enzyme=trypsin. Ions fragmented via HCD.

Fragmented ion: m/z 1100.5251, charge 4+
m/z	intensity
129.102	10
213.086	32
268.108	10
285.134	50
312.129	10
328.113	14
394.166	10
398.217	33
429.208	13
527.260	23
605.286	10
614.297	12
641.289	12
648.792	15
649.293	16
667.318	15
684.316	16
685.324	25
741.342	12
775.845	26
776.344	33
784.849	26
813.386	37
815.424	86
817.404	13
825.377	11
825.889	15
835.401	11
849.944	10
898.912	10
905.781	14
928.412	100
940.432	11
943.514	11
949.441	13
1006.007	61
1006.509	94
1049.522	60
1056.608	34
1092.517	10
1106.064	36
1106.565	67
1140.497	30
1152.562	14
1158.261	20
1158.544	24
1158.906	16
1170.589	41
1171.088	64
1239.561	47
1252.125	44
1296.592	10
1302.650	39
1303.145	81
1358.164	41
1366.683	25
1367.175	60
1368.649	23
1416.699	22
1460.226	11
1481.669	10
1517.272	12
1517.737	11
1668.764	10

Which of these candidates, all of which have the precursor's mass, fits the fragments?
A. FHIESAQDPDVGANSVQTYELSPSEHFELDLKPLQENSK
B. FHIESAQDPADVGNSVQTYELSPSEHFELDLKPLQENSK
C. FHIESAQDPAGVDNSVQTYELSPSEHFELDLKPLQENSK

A, namely FHIESAQDPDVGANSVQTYELSPSEHFELDLKPLQENSK.

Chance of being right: 0.99
Peak labels:
y1-H2O: 129.102
internal DP: 213.086
b2: 285.134
internal DPD: 328.113
b3: 398.217
internal NSVQ: 429.208
b4: 527.260
y5: 605.286
b5: 614.297
b12++: 648.792
b12++ iso1: 649.293
b6-H2O: 667.318
b13++: 684.316
b6: 685.324
b14++: 741.342
b15-H2O++: 775.845
b15-NH3++: 776.344
b15++: 784.849
b7: 813.386
y7: 815.424
b16-H2O++: 825.377
b16-NH3++: 825.889
b8: 928.412
b18-NH3++: 940.432
y8: 943.514
y17++: 1006.007
y17++ iso1: 1006.509
y18++: 1049.522
y9: 1056.608
y19++: 1106.064
y19++ iso1: 1106.565
b10: 1140.497
y20++: 1170.589
y20++ iso1: 1171.088
b11: 1239.561
y21++: 1252.125
b12: 1296.592
y22++: 1302.650
y22++ iso1: 1303.145
y23-NH3++: 1358.164
y23++: 1366.683
y23++ iso1: 1367.175
b14: 1481.669